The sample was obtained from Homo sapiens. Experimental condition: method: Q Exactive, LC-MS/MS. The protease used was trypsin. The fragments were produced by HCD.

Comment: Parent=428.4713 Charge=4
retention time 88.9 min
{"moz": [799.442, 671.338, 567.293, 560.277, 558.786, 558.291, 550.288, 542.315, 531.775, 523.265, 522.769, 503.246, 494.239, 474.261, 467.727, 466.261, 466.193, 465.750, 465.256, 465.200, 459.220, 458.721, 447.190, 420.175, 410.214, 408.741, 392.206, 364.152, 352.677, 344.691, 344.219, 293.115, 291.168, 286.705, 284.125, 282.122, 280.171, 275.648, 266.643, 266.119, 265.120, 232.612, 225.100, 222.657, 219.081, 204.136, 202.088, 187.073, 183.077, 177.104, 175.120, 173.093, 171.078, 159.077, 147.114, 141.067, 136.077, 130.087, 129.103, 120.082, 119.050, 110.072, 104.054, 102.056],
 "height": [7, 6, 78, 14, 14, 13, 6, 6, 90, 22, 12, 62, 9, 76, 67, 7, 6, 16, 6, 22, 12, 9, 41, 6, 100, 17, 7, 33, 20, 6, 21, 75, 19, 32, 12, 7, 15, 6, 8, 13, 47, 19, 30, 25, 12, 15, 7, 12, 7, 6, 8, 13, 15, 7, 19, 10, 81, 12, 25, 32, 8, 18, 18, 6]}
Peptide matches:
- YEATIADMEDRLRK [very strong]
Mods: none | Calculated mass: 1709.8407 Da | Precursor mass error: +9.0 ppm | Explained intensity: 57% | Bonds covered: 10 of 13 | Taxon: Homo sapiens | Observed mass: 1709.856 Da
Peak identities:
- 531.775: y(8)^2+
- 136.077: imm(Y)
- 567.293: y(9)^2+
- 474.261: y(7)^2+
- 293.115: b(2)
- 265.120: a(2)
- 447.190: b(4)-18
- 364.152: b(3)
- 286.705: y(4)^2+
- 129.103: y(1)-18
- 465.200: b(4)
- 523.265: y(8)-17^2+
- 344.219: y(5)^2+
- 147.114: y(1)
- 104.054: imm(M)
- 408.741: y(6)^2+
- 465.750: y(7)-17^2+
- 558.786: y(9)-17^2+
- 560.277: b(5)-18
- 558.291: y(9)-18^2+
- 173.093: internal AT
- 130.087: y(1)-17
- 522.769: y(8)-18^2+
- 187.073: internal AD
- 799.442: y(6)-17
- 159.077: internal AD-28
- 102.056: imm(E)
- 465.256: y(7)-18^2+